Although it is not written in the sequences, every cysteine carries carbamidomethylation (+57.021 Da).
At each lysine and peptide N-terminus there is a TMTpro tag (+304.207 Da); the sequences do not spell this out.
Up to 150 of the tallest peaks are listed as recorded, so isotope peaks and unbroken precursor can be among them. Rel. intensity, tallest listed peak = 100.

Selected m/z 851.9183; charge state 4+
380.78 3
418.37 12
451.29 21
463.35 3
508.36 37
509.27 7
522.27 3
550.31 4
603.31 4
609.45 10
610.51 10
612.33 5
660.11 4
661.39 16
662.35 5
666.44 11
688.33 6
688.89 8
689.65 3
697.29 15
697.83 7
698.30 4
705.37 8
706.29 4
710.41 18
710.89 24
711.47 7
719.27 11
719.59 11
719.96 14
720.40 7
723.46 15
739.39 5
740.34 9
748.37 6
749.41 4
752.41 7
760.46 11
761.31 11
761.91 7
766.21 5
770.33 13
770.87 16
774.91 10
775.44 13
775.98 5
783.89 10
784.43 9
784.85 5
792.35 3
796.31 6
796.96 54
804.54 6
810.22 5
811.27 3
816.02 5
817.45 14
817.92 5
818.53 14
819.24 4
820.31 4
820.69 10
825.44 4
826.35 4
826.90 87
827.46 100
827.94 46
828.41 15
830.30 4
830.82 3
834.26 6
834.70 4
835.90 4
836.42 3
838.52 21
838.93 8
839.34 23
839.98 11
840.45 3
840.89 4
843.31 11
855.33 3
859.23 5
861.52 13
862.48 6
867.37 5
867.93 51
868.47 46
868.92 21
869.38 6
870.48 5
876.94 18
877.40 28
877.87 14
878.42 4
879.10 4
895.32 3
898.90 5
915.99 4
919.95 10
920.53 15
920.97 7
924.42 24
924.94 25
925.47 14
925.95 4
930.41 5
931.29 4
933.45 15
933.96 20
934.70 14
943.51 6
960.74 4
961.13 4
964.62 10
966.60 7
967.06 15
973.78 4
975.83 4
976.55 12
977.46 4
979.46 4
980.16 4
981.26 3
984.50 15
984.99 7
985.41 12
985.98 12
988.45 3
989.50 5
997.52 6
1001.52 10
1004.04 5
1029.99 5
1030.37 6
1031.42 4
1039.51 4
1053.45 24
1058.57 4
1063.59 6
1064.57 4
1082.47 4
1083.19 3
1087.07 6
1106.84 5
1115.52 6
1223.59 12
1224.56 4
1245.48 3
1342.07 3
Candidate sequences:
  IGWSLDSCSTQLGEEPFSYGYGGTGK - secure, 99%
Formula: C139[13C]14H228N32[15N]4O49S | Theoretical neutral mass: 3403.6528 Da | Protein: Heterogeneous nuclear ribonucleoprotein U-like protein 1 (HNRNPUL1, Q9BUJ2) | Residues: 284-309 | Organism: Homo sapiens | Order not fixed by the main ion series: G2-W3, S9-Q11, G13-E14, P16-Y19, G20-Y21
Fragment assignments: 418.37 = b1, 451.29 = y1, 508.36 = y2, 509.27 = y2+i, 609.45 = y3, 661.39 = b3, 662.35 = b3+i, 666.44 = y4, 719.59 = y11^2, 723.46 = y5, 748.37 = b4, 783.89 = y12^2, 826.90 = b12^2, 861.52 = b5, 862.48 = b5+i, 867.93 = y14-18^2, 877.40 = y14^2, 919.95 = b14^2, 933.96 = y15^2, 943.51 = y7, 976.55 = b6, 977.46 = b6+i, 984.50 = b15^2, 1063.59 = b7, 1064.57 = b7+i, 1223.59 = b8, 1224.56 = b8+i

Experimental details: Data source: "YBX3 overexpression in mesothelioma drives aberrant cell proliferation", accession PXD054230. Sampled organism(s): Homo sapiens. Sample details: material: cultured cells; mixed conditions: mesothelioma patient-derived cell lines 7T, 8T, 13T and healthy primary control cells. Digestion of the proteins employed trypsin. Spectra were acquired by CID fragmentation; the instrument was Orbitrap Fusion Lumos. Expect fragment mass errors of up to 0.5 m/z.